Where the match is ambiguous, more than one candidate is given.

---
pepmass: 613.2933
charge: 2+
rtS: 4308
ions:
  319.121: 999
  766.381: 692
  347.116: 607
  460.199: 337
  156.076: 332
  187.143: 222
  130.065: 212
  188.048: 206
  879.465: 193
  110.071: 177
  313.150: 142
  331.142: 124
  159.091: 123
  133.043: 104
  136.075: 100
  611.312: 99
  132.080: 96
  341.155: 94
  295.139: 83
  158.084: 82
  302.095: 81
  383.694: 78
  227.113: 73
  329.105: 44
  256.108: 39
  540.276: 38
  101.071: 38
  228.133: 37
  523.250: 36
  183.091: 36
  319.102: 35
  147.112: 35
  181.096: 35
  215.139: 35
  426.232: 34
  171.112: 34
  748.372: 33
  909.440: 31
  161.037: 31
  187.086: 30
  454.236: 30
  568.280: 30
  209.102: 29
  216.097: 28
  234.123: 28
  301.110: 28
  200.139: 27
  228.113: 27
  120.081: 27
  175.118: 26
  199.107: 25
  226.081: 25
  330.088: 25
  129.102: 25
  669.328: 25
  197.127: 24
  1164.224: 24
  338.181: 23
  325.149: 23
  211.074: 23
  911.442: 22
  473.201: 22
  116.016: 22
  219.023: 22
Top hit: C(cam)WLPTNLNAH (secure)
PTMs: carbamidomethylation on C1; Monoisotopic mass: 1224.5710 Da; Precursor error: +0.9 ppm; Explained intensity: 71%; Bond coverage: 8 of 9; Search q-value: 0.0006; Observed mass: 1224.572 Da
Peak labels:
  110.071 H immonium
  133.043 a1
  156.076 y1
  159.091 W immonium
  171.112 PT-CO internal
  181.096 PT-H2O internal
  199.107 PT internal
  200.139 NL-CO internal
  209.102 y2-H2O
  216.097 TN internal
  227.113 y2
  228.133 NL internal
  295.139 PTN-H2O internal
  313.150 PTN internal
  319.121 a2
  329.105 b2-H2O
  341.155 y3
  347.116 b2
  383.694 y7++
  426.232 LPTN internal
  454.236 y4
  460.199 b3
  540.276 PTNLN internal
  568.280 y5
  611.312 PTNLNA internal
  669.328 y6
  748.372 y7-H2O
  766.381 y7
  879.465 y8

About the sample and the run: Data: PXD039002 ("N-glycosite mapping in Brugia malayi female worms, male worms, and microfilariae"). Sample species: Brugia malayi. Sample details: material: whole worms; time: adult female; treatment: PNGase F deglycosylation in 18O water; extract: total tryptic peptides (no enrichment). The proteins underwent trypsin digestion. Spectra from Q Exactive, fragmentation method HCD.